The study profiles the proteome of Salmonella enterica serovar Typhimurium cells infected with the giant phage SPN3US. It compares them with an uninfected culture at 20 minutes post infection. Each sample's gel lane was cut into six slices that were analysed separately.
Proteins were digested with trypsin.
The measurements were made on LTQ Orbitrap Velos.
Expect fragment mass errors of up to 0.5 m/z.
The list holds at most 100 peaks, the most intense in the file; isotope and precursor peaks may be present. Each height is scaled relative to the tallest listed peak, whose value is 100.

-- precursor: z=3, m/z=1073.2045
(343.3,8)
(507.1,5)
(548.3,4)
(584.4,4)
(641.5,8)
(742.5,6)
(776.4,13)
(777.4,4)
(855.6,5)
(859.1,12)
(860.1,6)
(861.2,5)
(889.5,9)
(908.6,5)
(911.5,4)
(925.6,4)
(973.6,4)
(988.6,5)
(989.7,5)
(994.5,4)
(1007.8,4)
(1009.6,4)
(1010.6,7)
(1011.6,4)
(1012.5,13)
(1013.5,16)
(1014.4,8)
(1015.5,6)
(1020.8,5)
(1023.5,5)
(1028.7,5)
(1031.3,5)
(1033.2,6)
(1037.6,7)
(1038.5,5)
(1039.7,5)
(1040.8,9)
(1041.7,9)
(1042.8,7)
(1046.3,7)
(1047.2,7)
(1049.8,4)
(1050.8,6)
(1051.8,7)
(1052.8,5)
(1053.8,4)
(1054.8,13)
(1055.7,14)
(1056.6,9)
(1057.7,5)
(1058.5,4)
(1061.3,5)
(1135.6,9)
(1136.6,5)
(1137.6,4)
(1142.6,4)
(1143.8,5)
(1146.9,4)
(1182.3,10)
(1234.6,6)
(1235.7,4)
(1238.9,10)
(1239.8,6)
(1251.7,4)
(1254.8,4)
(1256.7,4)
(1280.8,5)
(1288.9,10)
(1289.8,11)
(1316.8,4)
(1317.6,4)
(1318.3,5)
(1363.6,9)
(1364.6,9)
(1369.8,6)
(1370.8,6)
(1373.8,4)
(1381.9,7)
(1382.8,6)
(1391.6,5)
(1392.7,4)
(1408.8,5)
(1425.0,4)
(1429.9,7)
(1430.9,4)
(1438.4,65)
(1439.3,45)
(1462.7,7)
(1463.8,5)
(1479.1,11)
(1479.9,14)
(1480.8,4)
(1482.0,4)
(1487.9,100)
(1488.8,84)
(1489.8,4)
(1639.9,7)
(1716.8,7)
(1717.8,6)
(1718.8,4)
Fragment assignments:
y3 343.3
y5 584.4
y6 641.5
y7 742.5
y8 855.6
b17^2+ 889.5
y9-H2O 908.6
b19^2+ 989.7
y20-H2O^2+ or y20-NH3^2+ 1013.5
y10 1040.8
y11-H2O 1135.6
y11-H2O isotope 1136.6
b23^2+ 1182.3
b24^2+ 1238.9
b25^2+ 1288.9
y13 1369.8
y13 isotope 1370.8
b28^2+ 1438.4
b29^2+ 1487.9
First choice: HIGPDAAQQQEM(+15.99)LN(+0.98)AVGAESLNALTGQIVPK
Est. probability: 40%
Also possible: HIGPDAAQQQ(+0.98)EM(+15.99)LNAVGAESLNALTGQIVPK - 10%; HIGPDAAQ(+0.98)QQEM(+15.99)LNAVGAESLNALTGQIVPK - 10%; HIGPDAAQQ(+0.98)QEM(+15.99)LNAVGAESLNALTGQIVPK - 10%
Positional isomers that this scan does not fully resolve.
Observed mass: 3216.592 Da